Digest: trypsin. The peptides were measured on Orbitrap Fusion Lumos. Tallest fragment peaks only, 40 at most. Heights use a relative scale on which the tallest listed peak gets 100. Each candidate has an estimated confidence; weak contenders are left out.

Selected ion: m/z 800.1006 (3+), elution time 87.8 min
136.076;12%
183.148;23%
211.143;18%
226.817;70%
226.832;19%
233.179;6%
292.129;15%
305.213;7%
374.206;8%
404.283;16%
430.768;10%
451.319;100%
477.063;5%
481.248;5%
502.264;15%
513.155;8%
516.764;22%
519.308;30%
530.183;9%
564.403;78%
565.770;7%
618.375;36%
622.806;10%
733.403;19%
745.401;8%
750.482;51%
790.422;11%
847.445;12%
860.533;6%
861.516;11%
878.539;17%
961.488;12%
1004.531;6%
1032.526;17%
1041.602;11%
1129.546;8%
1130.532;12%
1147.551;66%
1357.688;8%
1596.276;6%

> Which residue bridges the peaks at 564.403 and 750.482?
It works out to 186.079, which fits tryptophan (W) (residue mass 186.079).

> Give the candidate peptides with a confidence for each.
(+304.21)-VDVN(+0.98)GGNADPLYQWLK(+304.21)
Certainty: high

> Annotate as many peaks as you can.
136.076 [immonium Y], 183.148 [int(PL-CO)], 211.143 [int(PL)], 292.129 [int(YQ)], 305.213 [tag ion], 374.206 [int(PLY)], 404.283 [b1], 451.319 [y1], 502.264 [int(PLYQ)], 519.308 [b2], 564.403 [y2], 618.375 [b3], 733.403 [b4], 750.482 [y3], 790.422 [b5], 847.445 [b6], 860.533 [y4-H2O], 861.516 [y4-NH3], 878.539 [y4], 961.488 [b7], 1004.531 [a8], 1032.526 [b8], 1041.602 [y5], 1129.546 [b9-H2O], 1130.532 [b9-NH3], 1147.551 [b9], 1357.688 [b11]

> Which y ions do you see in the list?
y1, y2, y3, y4 and y5.

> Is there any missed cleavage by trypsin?
Zero.

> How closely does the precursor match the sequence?
theoretical_mz=800.1015; error=-1.1 ppm.